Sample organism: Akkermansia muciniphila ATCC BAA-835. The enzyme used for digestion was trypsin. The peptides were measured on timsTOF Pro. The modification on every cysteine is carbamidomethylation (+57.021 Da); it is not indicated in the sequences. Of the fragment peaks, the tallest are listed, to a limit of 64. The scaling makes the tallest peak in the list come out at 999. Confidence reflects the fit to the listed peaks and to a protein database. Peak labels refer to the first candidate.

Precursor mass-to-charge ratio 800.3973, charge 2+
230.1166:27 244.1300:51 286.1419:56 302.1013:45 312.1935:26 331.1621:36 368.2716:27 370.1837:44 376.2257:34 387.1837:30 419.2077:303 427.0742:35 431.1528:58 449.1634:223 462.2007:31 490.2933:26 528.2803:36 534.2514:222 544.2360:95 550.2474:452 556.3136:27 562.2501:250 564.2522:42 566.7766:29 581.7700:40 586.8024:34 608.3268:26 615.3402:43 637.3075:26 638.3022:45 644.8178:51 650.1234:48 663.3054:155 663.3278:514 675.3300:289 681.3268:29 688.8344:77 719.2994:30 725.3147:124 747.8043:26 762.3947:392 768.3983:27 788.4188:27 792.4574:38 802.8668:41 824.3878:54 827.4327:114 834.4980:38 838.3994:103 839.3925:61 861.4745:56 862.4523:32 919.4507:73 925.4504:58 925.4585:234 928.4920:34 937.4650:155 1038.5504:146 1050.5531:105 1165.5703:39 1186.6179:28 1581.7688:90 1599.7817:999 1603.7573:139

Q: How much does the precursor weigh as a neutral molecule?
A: The neutral mass is 1598.780 Da, from (m/z − 1.00728) × 2.

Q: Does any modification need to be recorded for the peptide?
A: The answer is yes: oxidation on M12.

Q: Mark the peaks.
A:
419.2077,y3
550.2474,y4
663.3278,y5
762.3947,y6
925.4585,y7
1038.5504,y8
286.1419,b3
562.2501,b5
675.3300,b6
838.3994,b7
937.4650,b8
1050.5531,b9
544.2360,b5-H2O
919.4507,b8-H2O
534.2514,a5
768.3983,parent-CH4SO^2+
1599.7817,parent
376.2257,internal LYV
449.1634,internal GDEF

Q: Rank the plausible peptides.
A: IGDEFLYVLMPM[+15.9949]R (prob. 99%)

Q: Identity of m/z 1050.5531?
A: Ion: b9. m/z: 1050.5531. Corresponds to the first 9 residues (IGDEFLYVL), charge 1+.